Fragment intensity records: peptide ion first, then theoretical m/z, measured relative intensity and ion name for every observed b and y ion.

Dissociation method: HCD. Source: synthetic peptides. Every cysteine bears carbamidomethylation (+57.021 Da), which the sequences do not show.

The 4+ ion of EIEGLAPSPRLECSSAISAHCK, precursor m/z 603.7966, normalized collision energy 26
147.113; 32 "y1" | 243.134; 107 "b2" | 307.143; 36 "y2" | 358.181; 24 "y6^2" | 444.202; 20 "y3" | 515.240; 28 "y4" | 539.261; 16 "y14^3" | 560.747; 15 "y10^2"
600.622; 1000 "y16^3" | 602.271; 91 "y5" | 624.301; 671 "y17^3" | 661.996; 34 "y18^3" | 681.003; 218 "y19^3" | 715.356; 48 "y6" | 724.018; 170 "y20^3" | 756.025; 18 "b21^3"
786.393; 35 "y7" | 797.404; 23 "b8" | 808.388; 63 "y14^2" | 851.904; 71 "y15^2" | 873.425; 30 "y8" | 900.430; 369 "y16^2" | 935.949; 78 "y17^2" | 960.457; 20 "y9"

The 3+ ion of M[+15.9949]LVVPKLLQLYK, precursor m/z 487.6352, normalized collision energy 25
147.113; 68 "y1" | 261.127; 182 "b2" | 276.163; 1 "y4^2" | 310.176; 47 "y2" | 332.705; 10 "y5^2" | 342.709; 15 "b6^2" | 360.195; 161 "b3" | 389.247; 62 "y6^2"
399.251; 12 "b7^2" | 423.260; 41 "y3" | 453.295; 40 "y7^2" | 455.793; 7 "b8^2" | 459.264; 62 "b4" | 501.821; 1000 "y8^2" | 519.823; 15 "b9^2" | 551.319; 51 "y4"
551.355; 469 "y9^2" | 556.316; 3 "b5" | 576.365; 10 "b10^2" | 600.889; 604 "y10^2" | 657.431; 159 "y11^2" | 664.403; 120 "y5" | 684.411; 6 "b6" | 777.487; 96 "y6"
797.495; 5 "b7" | 905.582; 16 "y7" | 910.579; 3 "b8" | 1002.635; 90 "y8" | 1038.638; 4 "b9" | 1101.703; 2 "y9" | 1151.722; 4 "b10"

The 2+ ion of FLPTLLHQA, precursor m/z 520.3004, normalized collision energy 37
218.114; 202 "y2" | 261.160; 155 "b2" | 291.174; 6 "y5^2" | 341.698; 5 "y6^2" | 355.172; 1000 "y3" | 390.224; 461 "y7^2" | 468.257; 264 "y4" | 581.341; 285 "y5"
682.388; 523 "y6" | 779.441; 485 "y7" | 892.525; 8 "y8"

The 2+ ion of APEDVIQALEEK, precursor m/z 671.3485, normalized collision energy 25
147.113; 51 "y1" | 169.097; 182 "b2" | 276.155; 113 "y2" | 298.140; 121 "b3" | 405.198; 118 "y3" | 413.167; 152 "b4" | 415.735; 7 "y7^2" | 465.269; 2 "y8^2"
512.235; 227 "b5" | 518.282; 76 "y4" | 587.304; 15 "y10^2" | 589.319; 171 "y5" | 625.319; 108 "b6" | 635.830; 1000 "y11^2" | 717.378; 237 "y6" | 753.378; 64 "b7"
824.415; 39 "b8" | 830.462; 361 "y7" | 929.530; 103 "y8" | 937.499; 44 "b9" | 1044.557; 172 "y9" | 1066.542; 33 "b10" | 1173.600; 191 "y10" | 1195.584; 18 "b11"
1270.652; 12 "y11"

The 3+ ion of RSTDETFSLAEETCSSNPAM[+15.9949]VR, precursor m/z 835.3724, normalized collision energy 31
175.119; 287 "y1" | 274.187; 194 "y2" | 421.223; 118 "y3" | 460.215; 127 "b4" | 462.707; 102 "b8^2" | 519.249; 131 "b9^2" | 554.767; 175 "b10^2" | 589.313; 766 "y5"
619.288; 141 "b11^2" | 690.305; 218 "b6" | 703.356; 346 "y6" | 790.388; 403 "y7" | 837.374; 380 "b7" | 877.420; 476 "y8" | 924.406; 418 "b8" | 1037.450; 1000 "y9"
1037.490; 1000 "b9" | 1108.527; 659 "b10" | 1138.498; 344 "y10" | 1237.570; 283 "b11" | 1267.541; 178 "y11" | 1366.612; 186 "b12" | 1396.583; 103 "y12" | 1467.660; 117 "b13"

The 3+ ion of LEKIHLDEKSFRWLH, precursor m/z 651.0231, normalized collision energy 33
156.077; 1000 "y1" | 243.134; 148 "b2" | 269.161; 106 "y2" | 371.229; 72 "b3" | 484.313; 95 "b4" | 487.272; 78 "y7^2" | 551.793; 131 "y8^2" | 609.307; 93 "y9^2"
621.372; 53 "b5" | 665.849; 142 "y10^2" | 734.378; 495 "y11^2" | 758.410; 47 "y5" | 790.920; 193 "y12^2" | 845.442; 189 "y6" | 849.483; 39 "b7" | 854.968; 187 "y13^2"
898.496; 78 "b14^2" | 919.489; 112 "y14^2" | 1217.606; 86 "y9" | 1330.690; 57 "y10"

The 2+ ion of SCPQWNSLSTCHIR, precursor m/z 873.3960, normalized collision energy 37
175.119; 655 "y1" | 248.070; 388 "b2" | 288.203; 88 "y2" | 425.262; 128 "y3" | 686.340; 266 "y5" | 749.865; 94 "y12^2" | 773.372; 768 "y6" | 886.456; 291 "y7"
973.488; 694 "y8" | 1087.531; 1000 "y9" | 1273.611; 944 "y10" | 1498.722; 321 "y12"